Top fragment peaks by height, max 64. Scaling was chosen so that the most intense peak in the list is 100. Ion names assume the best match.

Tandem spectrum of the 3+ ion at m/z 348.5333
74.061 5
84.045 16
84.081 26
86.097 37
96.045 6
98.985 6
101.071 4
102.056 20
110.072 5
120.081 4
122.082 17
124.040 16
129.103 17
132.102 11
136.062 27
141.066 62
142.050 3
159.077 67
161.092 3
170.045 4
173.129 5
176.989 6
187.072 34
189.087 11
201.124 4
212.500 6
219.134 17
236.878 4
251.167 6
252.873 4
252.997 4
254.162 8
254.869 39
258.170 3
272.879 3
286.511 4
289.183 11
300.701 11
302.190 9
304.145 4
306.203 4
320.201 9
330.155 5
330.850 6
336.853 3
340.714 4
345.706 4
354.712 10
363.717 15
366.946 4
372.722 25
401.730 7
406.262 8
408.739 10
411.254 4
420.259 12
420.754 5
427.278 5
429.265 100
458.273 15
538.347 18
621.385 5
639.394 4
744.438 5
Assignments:
74.061,imm(T)
84.045,imm(E-H2O)
84.081,imm(K-NH3)
86.097,imm(L/I)
102.056,imm(E)
132.102,y_1
159.077,a_2
187.072,b_2
201.124,y_2-H2O
219.134,y_2
254.162,y_7+++
286.511,y_8+++
420.259,y_8-H2O++
420.754,y_8-NH3++
429.265,y_8++
538.347,int PRVGK
639.394,int PRVGKT
Proposed peptides:
  GEPRVGKTSL, probable
Modifications: none; Chemical formula: C44H78N14O15; Calculated mass: 1042.5771 Da; Precursor error: +0.9 ppm; Explained intensity: 46%; Backbone bonds with an ion: 4 of 9; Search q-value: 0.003; From protein: Mitochondrial Rho GTPase 1 (RHOT1, Q8IXI2); Protein's organism: Homo sapiens

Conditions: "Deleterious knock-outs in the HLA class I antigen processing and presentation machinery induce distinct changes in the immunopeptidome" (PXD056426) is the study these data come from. In terms of species, the sample is from Homo sapiens. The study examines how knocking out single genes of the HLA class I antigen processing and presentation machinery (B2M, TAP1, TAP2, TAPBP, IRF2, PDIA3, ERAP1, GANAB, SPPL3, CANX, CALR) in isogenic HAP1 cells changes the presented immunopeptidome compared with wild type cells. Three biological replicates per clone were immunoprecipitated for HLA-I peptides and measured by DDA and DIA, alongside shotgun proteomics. Conditions of this sample: strain: HAP1; material: cultured cells; extract: HLA class I immunopeptides (W6/32 immunoprecipitation). The samples were not digested with a protease. Instrument = Q Exactive HF; fragmentation = HCD.